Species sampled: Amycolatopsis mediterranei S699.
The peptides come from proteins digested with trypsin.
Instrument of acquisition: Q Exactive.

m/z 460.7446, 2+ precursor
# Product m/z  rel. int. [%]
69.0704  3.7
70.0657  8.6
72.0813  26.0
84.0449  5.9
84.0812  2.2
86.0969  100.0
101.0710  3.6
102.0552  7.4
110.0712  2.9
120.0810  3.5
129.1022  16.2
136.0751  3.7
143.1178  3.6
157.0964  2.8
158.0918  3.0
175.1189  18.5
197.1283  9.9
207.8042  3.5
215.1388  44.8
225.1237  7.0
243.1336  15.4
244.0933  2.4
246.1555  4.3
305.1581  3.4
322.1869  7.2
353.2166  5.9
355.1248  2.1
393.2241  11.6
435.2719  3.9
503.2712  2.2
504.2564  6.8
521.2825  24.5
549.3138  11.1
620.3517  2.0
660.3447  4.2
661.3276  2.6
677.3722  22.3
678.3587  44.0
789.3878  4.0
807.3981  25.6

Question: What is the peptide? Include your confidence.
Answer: IEENIFR (near certain)

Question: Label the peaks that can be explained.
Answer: 84.0449 [immonium E-H2O], 86.0969 [immonium L/I], 102.0552 [immonium E], 120.0810 [immonium F], 158.0918 [y1-NH3], 175.1189 [y1], 215.1388 [a2], 225.1237 [b2-H2O], 243.1336 [b2], 244.0933 [int EN], 305.1581 [y2-NH3], 322.1869 [y2], 435.2719 [y3], 549.3138 [y4], 660.3447 [y5-H2O], 661.3276 [y5-NH3], 678.3587 [y5], 789.3878 [y6-H2O], 807.3981 [y6]
Further peaks fit a co-eluting peptide: ELGVQFAR, charge 2, m/z 460.25; its peaks: 246.1555 [y2], 393.2241 [y3], 521.2825 [y4], 620.3517 [y5], 677.3722 [y6]